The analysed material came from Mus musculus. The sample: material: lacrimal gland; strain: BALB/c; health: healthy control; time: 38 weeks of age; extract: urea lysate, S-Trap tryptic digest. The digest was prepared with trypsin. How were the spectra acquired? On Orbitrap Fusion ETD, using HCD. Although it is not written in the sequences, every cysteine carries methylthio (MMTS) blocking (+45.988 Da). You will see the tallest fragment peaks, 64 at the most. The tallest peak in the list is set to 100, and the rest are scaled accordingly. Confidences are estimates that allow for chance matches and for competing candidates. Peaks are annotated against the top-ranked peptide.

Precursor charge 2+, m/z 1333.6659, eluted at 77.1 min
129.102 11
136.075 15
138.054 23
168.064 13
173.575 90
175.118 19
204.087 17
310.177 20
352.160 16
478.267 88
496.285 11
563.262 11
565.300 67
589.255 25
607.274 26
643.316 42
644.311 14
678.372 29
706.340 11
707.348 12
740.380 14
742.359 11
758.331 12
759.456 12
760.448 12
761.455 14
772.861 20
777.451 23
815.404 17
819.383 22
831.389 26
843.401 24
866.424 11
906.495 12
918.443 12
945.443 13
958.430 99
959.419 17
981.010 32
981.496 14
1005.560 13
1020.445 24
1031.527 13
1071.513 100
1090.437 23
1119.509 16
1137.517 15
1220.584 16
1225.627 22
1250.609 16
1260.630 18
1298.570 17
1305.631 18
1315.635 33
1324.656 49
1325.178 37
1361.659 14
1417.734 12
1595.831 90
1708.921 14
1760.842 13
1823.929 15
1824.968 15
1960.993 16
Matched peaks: 1071.513 is b10 | 958.430 is b9 | 1595.831 is y15 | 478.267 is y4 | 565.300 is y5 | 1324.656 is p-18^2 | 1325.178 is p-17^2 | 981.010 is y18^2 | 678.372 is y6 | 831.389 is b16^2 | 607.274 is b6 | 589.255 is b6-18 | 843.401 is b8 | 777.451 is y7 | 1225.627 is y23^2 | 772.861 is b15-18^2 | 310.177 is y2 | 1260.630 is b24^2 | 815.404 is a8 | 1960.993 is y18 | 352.160 is int(VHD) | 1823.929 is y17 | 136.075 is immonium Y | 1708.921 is y16 | 1760.842 is b17 | 945.443 is b18^2 | 1005.560 is y9 | 906.495 is y8 | 129.102 is y1-18 | 706.340 is b7
Best match: TDGSFVVHDIPSGSYVVEVISPAYK
Confidence in the match: confident
PTMs: none; Elemental formula: C122H184N28O39; Theoretical neutral mass: 2665.3275 Da; Cleavages seen: 14 of 24; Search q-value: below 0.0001; From protein: Endoplasmic reticulum membrane protein complex subunit 7 (Emc7, Q9EP72); Location: 79-103; Residues whose order the peaks leave open: T1-D2, G3-V6, P11-V16, P22-A23